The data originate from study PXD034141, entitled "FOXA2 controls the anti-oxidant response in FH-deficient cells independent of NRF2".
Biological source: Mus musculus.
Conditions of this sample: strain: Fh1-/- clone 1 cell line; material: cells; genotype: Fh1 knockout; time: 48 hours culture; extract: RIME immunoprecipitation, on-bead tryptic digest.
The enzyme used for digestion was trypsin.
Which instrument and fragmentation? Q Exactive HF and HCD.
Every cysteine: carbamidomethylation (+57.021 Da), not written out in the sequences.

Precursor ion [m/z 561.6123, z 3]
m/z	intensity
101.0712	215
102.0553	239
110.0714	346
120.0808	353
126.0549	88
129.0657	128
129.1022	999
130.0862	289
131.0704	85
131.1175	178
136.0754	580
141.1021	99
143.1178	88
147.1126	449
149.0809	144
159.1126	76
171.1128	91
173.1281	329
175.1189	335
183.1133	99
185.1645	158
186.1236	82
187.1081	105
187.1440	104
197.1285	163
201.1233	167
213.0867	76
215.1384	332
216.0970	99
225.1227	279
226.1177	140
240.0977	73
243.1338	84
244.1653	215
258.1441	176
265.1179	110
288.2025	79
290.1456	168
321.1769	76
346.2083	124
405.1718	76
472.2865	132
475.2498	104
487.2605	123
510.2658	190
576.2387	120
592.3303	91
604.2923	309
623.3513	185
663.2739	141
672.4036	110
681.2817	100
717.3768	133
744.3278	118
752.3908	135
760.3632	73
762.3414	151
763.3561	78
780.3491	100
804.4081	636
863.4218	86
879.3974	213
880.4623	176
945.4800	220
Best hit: EPHTESVVSIEEAQK - very high
Modifications: none
Molecular formula: C71H115N19O28
Monoisotopic mass: 1681.8159 Da
Mass error: -0.5 ppm
Intensity explained: 39%
Cleavages seen: 8 of 14
From protein: Probable ATP-dependent RNA helicase DDX10 (Ddx10, Q80Y44)
Position in protein: 601-615
Precursor neutral mass: 1681.815 Da
Order taken from the database: E1-S6, A13-Q14
Fragment annotation:
129.1022	y1-H2O
804.4081	y7
147.1126	y1
110.0714	immonium H
604.2923	y5
130.0862	y1-NH3
102.0553	a1
101.0712	immonium Q
258.1441	y2-NH3
762.3414	b7-H2O
663.2739	b6-H2O
717.3768	y6
346.2083	y3
576.2387	b5-H2O
475.2498	y4
681.2817	b6
780.3491	b7